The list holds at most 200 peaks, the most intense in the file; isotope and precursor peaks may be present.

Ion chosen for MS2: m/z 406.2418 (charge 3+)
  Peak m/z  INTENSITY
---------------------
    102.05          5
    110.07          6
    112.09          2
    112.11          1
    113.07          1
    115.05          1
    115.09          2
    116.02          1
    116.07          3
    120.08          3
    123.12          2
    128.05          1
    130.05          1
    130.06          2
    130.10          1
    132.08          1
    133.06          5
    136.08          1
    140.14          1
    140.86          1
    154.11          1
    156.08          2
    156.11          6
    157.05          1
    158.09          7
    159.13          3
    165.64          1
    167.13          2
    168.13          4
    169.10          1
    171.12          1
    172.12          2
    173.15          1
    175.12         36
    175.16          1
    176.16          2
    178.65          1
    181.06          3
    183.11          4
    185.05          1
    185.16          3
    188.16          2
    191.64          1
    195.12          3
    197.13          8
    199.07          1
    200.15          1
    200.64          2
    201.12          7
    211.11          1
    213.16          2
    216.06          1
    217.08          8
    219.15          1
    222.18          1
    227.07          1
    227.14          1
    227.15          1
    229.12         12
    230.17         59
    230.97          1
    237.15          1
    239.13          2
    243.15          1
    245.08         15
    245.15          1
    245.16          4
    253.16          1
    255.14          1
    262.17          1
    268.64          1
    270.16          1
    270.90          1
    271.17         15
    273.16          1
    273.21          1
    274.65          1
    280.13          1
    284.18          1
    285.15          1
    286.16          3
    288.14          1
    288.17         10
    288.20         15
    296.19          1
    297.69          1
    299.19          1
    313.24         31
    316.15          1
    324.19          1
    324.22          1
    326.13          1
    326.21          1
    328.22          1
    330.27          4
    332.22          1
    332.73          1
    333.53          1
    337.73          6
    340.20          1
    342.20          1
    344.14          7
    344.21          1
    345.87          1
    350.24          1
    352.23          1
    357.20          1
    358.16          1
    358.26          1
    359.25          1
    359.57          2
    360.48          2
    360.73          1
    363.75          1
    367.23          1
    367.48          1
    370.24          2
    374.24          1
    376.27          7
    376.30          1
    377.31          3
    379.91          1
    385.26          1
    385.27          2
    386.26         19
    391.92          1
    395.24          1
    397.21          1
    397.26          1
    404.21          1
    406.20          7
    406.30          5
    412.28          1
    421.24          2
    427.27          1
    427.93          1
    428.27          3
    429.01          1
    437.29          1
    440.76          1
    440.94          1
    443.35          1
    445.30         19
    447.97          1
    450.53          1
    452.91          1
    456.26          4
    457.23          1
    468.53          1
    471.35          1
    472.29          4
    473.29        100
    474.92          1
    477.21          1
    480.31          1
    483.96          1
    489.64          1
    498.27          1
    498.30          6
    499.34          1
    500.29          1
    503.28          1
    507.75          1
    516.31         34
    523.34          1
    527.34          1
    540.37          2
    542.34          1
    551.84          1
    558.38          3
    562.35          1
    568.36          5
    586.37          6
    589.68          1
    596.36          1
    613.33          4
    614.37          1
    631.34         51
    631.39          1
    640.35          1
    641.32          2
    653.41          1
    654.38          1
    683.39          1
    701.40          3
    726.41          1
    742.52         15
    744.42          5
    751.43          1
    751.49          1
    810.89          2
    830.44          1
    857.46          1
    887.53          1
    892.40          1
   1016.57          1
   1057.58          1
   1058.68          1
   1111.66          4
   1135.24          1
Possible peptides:
  DK(+229.16)IDEVLR [0.99]
Chemical formula: C50[13C]4H94N13[15N]O17 | Share of listed intensity explained: 61% | Backbone bonds with an ion: 6 of 7 | Source protein: Laminin subunit gamma-1 (NEMVEDRAFT_v1g119462, A7SIF3) | Observed mass: 1215.704 Da | Residues whose order the peaks leave open: D1-K2
Marked peaks: immonium E = 102.05 | immonium R-NH3 = 112.09 | y1-NH3 = 158.09 | y1 = 175.12 | internal VL-CO = 185.16 | internal ID-CO = 201.12 | internal VL = 213.16 | internal DE-CO = 217.08 | internal DE-H2O = 227.07 | internal ID = 229.12 | tag ion = 230.17 | b2^2 = 237.15 | internal DE = 245.08 | y2-NH3 = 271.17 | y2 = 288.20 | internal DEV-H2O = 326.13 | b4-H2O^2 = 342.20 | internal DEV = 344.14 | internal IDE = 358.16 | y3-NH3 = 370.24 | internal K(+229.16)I-CO = 443.35 | a2 = 445.30 | b2-NH3 = 456.26 | internal IDEV = 457.23 | internal K(+229.16)I = 471.35 | b2 = 473.29 | y4-H2O = 498.30 | y4 = 516.31 | y7-H2O^2 = 542.34 | a3 = 558.38 | b3 = 586.37 | y5-H2O = 613.33 | y5 = 631.34 | b4-H2O = 683.39 | b4 = 701.40 | y6-H2O = 726.41 | y6 = 744.42 | b5 = 830.44

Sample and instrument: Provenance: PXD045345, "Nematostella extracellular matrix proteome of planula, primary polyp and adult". Organism(s): Nematostella vectensis. Sample conditions: material: decellularized mesoglea (extracellular matrix). enzyme=trypsin. Tandem mass spectra were obtained on Q Exactive.